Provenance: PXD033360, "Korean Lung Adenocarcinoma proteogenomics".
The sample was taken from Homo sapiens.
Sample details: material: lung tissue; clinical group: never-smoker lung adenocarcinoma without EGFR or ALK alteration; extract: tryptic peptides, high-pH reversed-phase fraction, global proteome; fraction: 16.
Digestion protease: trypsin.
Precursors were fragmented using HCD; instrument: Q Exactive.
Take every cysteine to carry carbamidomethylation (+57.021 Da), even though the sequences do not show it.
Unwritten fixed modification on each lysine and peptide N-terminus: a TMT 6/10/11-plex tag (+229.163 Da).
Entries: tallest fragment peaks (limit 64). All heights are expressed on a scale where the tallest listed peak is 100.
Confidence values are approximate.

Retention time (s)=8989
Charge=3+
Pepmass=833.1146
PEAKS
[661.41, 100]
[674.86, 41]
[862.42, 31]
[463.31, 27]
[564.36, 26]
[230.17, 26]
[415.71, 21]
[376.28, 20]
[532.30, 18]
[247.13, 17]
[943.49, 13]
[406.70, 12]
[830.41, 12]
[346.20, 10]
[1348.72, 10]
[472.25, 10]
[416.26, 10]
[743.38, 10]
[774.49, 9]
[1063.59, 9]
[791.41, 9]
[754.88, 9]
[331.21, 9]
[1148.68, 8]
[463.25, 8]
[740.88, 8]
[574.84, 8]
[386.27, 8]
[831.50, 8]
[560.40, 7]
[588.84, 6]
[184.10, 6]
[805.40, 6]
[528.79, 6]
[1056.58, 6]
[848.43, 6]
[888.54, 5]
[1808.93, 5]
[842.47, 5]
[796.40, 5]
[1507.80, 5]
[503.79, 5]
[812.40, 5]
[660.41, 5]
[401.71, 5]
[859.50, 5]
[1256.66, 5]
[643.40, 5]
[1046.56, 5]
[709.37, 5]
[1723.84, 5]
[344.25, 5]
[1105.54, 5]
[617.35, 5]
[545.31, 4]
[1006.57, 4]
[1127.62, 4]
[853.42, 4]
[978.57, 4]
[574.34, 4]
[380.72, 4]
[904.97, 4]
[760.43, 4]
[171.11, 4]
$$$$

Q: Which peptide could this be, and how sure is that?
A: RYPNVFGIGDCTNLPTSK, confident, 99%

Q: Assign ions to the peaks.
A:
m/z 661.41: y4
m/z 674.86: b10^2
m/z 862.42: b13^2
m/z 463.31: y2
m/z 564.36: y3
m/z 230.17: intact tag
m/z 376.28: y1
m/z 532.30: b7^2
m/z 1348.72: b10
m/z 774.49: y5
m/z 1063.59: b7
m/z 754.88: b11^2
m/z 331.21: y4^2
m/z 386.27: b1
m/z 831.50: a5
m/z 588.84: b8^2
m/z 805.40: b12^2
m/z 888.54: y6
m/z 842.47: b5-NH3
m/z 796.40: b12-H2O^2
m/z 503.79: b6^2
m/z 859.50: b5
m/z 643.40: y4-H2O
m/z 1046.56: b7-NH3
m/z 1723.84: b13
m/z 617.35: b9^2
m/z 1006.57: b6
m/z 853.42: b13-H2O^2
m/z 978.57: a6
m/z 380.72: b4^2
m/z 760.43: b4
m/z 171.11: int. GI

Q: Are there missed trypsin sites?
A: 1 left uncut: after R1.

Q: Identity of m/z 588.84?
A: m/z 588.84 = b8^2; the first 8 residues (RYPNVFGI), charge 2+.

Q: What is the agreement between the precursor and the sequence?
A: The error is +0.8 ppm relative to the theoretical m/z of 833.1140.